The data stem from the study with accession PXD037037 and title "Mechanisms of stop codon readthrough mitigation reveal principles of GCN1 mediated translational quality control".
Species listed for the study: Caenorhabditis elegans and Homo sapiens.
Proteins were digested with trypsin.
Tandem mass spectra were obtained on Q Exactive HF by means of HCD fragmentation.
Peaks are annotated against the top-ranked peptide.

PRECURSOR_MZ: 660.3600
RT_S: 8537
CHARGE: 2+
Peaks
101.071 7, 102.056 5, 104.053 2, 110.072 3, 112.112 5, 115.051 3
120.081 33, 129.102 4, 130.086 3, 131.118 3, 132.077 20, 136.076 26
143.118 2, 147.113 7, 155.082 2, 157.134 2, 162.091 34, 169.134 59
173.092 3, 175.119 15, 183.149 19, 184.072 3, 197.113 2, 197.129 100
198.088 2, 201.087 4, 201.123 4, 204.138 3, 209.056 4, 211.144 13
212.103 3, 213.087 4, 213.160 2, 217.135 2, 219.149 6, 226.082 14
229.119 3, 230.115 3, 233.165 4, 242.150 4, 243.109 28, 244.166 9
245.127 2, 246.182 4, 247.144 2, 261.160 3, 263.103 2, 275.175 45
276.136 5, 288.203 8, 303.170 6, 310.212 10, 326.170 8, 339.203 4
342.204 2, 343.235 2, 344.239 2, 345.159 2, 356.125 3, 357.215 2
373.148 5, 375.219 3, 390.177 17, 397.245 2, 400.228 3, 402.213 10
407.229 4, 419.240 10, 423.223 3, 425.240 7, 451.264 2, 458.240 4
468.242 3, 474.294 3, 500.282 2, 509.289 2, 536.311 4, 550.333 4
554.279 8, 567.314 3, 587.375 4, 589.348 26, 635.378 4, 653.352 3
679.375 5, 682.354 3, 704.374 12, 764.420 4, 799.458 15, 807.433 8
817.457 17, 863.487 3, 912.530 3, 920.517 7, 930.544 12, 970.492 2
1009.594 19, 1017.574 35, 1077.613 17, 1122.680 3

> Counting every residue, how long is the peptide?
A total of 11 residues.

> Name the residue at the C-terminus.
The residue is arginine (R).

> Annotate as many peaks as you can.
Q immonium	101.07
F immonium	120.08
y1	175.12
b2-NH3	226.08
b2	243.11
internal-LLD	342.20
b3-NH3	373.15
b3	390.18
y7-H2O++	400.23
y3-NH3	402.21
y3	419.24
y5	589.35
y6	704.37
y7	817.46
y8-H2O	912.53
y8	930.54
y9	1077.61

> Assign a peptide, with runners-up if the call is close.
1. NQFLLDGLPFR (0.99)

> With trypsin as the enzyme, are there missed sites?
Missed cleavages: none.

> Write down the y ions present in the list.
y1, y3, y5, y6, y7, y8 and y9.